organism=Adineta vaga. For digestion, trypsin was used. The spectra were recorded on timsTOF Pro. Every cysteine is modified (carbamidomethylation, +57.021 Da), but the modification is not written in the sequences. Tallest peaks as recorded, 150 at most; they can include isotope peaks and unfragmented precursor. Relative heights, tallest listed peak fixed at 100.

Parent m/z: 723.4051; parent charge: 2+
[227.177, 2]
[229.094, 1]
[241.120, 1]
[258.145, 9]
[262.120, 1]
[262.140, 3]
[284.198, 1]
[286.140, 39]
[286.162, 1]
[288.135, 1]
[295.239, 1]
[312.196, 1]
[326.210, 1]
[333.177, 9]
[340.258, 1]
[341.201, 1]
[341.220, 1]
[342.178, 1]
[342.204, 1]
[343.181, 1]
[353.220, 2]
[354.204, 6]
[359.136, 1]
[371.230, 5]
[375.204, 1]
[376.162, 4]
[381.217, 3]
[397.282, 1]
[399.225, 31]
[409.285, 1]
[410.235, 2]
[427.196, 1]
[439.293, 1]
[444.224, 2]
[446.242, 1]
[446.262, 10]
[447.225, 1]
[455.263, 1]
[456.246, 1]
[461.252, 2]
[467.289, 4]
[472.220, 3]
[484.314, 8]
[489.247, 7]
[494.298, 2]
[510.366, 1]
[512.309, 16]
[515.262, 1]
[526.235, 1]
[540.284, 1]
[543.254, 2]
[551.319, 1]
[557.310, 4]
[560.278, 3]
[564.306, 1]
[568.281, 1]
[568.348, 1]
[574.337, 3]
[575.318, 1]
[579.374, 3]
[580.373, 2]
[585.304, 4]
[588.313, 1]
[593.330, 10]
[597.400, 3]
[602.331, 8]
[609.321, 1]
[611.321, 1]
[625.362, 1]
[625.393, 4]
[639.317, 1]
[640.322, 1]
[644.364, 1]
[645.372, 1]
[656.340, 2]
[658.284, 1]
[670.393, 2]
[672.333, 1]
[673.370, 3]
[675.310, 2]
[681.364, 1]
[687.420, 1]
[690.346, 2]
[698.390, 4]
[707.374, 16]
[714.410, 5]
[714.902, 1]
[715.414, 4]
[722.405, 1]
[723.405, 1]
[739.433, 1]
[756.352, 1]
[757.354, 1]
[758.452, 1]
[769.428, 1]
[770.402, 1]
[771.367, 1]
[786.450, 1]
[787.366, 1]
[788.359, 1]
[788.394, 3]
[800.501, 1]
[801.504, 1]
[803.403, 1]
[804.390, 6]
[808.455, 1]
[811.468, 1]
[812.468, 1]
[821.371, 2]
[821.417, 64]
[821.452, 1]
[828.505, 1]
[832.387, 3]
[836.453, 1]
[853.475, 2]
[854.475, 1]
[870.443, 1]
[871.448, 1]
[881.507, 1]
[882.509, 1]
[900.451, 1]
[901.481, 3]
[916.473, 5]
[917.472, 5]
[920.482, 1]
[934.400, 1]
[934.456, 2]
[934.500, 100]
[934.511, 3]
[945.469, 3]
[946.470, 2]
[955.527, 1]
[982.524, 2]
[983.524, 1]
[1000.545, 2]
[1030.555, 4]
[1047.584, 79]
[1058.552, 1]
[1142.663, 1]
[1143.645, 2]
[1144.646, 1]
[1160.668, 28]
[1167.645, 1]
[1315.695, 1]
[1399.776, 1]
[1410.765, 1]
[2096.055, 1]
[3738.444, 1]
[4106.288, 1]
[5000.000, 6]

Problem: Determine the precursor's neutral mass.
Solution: 1444.796 Da [(m/z − 1.00728) × 2].

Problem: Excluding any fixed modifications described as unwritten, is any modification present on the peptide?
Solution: No, there is none to report.

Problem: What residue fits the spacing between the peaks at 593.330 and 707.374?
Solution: The step is 114.044; asparagine (N) has residue mass 114.043 and matches it.

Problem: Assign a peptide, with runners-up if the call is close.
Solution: DGLLLLNNFLADK
Estimated probability: 99%

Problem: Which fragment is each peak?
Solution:
m/z 262.140: y2
m/z 333.177: y3
m/z 446.262: y4
m/z 593.330: y5
m/z 707.374: y6
m/z 821.417: y7
m/z 934.500: y8
m/z 1047.584: y9
m/z 1160.668: y10
m/z 286.140: b3
m/z 399.225: b4
m/z 512.309: b5
m/z 625.393: b6
m/z 739.433: b7
m/z 853.475: b8
m/z 1000.545: b9
m/z 575.318: y5-H2O
m/z 690.346: y6-NH3
m/z 803.403: y7-H2O
m/z 804.390: y7-NH3
m/z 1030.555: y9-NH3
m/z 1142.663: y10-H2O
m/z 1143.645: y10-NH3
m/z 381.217: b4-H2O
m/z 494.298: b5-H2O
m/z 836.453: b8-NH3
m/z 1167.645: b11-NH3
m/z 258.145: a3
m/z 371.230: a4
m/z 484.314: a5
m/z 597.400: a6
m/z 723.405: p++
m/z 227.177: internal LL
m/z 229.094: internal NN
m/z 262.120: internal NF
m/z 284.198: internal GLL
m/z 340.258: internal LLL
m/z 341.220: internal LLN
m/z 342.178: internal LNN
m/z 375.204: internal NFL
m/z 376.162: internal NNF
m/z 397.282: internal GLLL
m/z 446.242: internal NFLA
m/z 447.225: internal FLAD
m/z 455.263: internal LLNN
m/z 489.247: internal LNNF
m/z 343.181: internal LNN isotope
m/z 854.475: b8 isotope
m/z 1144.646: y10-NH3 isotope